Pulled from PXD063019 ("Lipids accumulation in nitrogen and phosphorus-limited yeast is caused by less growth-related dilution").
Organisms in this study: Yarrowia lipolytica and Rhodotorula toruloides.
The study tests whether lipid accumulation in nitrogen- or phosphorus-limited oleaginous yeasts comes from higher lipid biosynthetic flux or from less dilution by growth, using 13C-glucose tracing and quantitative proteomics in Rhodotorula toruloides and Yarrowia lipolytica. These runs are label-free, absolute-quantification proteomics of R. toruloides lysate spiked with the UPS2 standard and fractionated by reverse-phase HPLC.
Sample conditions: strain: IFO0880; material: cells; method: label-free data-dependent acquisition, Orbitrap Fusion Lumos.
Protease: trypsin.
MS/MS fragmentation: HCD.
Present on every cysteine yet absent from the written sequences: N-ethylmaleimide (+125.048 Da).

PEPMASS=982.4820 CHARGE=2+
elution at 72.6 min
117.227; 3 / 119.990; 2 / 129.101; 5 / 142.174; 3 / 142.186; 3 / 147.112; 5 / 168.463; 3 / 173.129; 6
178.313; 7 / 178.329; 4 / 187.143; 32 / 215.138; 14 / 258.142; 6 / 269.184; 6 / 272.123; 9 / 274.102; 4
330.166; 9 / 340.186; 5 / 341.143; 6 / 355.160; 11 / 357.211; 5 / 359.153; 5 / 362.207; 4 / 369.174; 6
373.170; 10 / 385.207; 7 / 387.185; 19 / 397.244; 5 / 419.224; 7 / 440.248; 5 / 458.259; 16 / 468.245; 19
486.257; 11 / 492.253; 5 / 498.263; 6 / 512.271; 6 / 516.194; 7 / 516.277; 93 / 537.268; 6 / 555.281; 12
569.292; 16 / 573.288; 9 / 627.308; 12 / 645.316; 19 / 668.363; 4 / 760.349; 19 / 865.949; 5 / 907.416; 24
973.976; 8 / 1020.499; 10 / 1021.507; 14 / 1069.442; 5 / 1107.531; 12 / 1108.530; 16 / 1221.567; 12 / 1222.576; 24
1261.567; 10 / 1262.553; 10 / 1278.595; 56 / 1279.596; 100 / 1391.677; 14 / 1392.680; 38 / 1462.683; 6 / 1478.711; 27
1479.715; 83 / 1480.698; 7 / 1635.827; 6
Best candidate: TLDGVSIGNSLFDEPGSQK [0.99]
Backbone bonds with an ion: 16 of 18; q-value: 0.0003; Observed mass: 1962.949 Da
Peak identities: 147.11 y1 +K, 362.21 y3 +SQ, 419.22 y4 +G, 516.28 y5 +P, 645.32 y6 +E, 760.35 y7 +D, 907.42 y8 +F, 1020.50 y9 +L, 1107.53 y10 +S, 1221.57 y11 +N, 1278.60 y12 +G, 1391.68 y13 +I, 1478.71 y14 +S, 215.14 b2 +TL, 330.17 b3 +D, 387.19 b4 +G, 486.26 b5 +V, 573.29 b6 +S, 129.10 y1-H2O, 258.14 y2-NH3, 498.26 y5-H2O, 627.31 y6-H2O, 1261.57 y12-NH3, 369.17 b4-H2O, 468.25 b5-H2O, 555.28 b6-H2O, 668.36 b7-H2O, 187.14 a2, 458.26 a5, 973.98 prec-NH3(2+), 272.12 int(DGV), 357.21 int(GVSI), 359.15 int(DGVS), 385.21 int(LDGV), 1108.53 y10 iso1